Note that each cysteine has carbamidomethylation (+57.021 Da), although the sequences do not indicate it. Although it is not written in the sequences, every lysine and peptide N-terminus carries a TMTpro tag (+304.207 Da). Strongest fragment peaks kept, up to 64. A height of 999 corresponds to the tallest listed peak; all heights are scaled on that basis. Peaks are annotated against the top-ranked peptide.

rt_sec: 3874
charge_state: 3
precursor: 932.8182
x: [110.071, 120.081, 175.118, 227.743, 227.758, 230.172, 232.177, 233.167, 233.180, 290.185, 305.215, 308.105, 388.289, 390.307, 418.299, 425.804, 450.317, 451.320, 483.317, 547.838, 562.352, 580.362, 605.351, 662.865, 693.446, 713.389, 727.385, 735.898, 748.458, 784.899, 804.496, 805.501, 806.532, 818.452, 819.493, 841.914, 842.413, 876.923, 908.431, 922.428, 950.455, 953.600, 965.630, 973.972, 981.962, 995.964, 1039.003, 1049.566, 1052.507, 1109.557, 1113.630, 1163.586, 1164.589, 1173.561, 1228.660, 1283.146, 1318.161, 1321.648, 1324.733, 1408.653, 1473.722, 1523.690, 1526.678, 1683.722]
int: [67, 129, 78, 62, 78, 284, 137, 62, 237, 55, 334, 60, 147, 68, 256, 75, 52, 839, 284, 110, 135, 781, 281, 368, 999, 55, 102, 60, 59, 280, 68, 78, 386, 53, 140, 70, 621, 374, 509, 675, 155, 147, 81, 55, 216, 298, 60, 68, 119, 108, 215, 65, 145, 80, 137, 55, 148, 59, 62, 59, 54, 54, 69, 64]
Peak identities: 451.320 is y(1) +K | 580.362 is y(2) +E | 693.446 is y(3) +L | 806.532 is y(4) +I | 953.600 is y(5) +F | 1113.630 is y(6) +C | 1228.660 is y(7) +D | 418.299 is b(1) +L | 425.804 is b(2)^2+ +K | 965.630 is b(3) +D | 483.317 is b(3)^2+ | 547.838 is b(4)^2+ +E | 605.351 is b(5)^2+ +D | 1324.733 is b(6) +D | 662.865 is b(6)^2+ | 727.385 is b(7)^2+ +E | 784.899 is b(8)^2+ +D | 842.413 is b(9)^2+ +D | 922.428 is b(10)^2+ +C | 995.964 is b(11)^2+ +F | 1052.507 is b(12)^2+ +I | 1173.561 is b(14)^2+ +LE | 562.352 is y(2)-18 | 390.307 is a(1) | 308.105 is internal-CF | 120.081 is Imm-F | 305.215 is intact tag
Assignment: LKDEDDEDDCFILEK
Est. probability: 99%
Mods: only the fixed ones | Formula: C103[13C]21H197N21[15N]6O42S | Theoretical neutral mass: 2795.4357 Da | Mass error: -1.0 ppm | Intensity explained: 66% | Bonds covered: 14 of 14 | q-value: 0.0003 | Protein: Structural maintenance of chromosomes flexible hinge domain-containing protein 1 (SMCHD1, A6NHR9) | Protein's organism: Homo sapiens | Measured neutral mass: 2795.433 Da | Order taken from the database: none

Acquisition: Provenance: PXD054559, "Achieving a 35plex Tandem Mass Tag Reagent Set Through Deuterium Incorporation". The specimen is from Homo sapiens. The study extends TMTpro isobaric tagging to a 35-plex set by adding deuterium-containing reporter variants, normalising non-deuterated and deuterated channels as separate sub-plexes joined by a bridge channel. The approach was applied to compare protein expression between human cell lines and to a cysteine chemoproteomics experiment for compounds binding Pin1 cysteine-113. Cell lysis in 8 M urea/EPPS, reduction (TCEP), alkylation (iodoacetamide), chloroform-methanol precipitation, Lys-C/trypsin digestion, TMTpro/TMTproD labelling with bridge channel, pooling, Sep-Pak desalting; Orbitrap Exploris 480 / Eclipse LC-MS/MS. Sample conditions: material: cells. Digestion was done with trypsin. Fragmentation | HCD.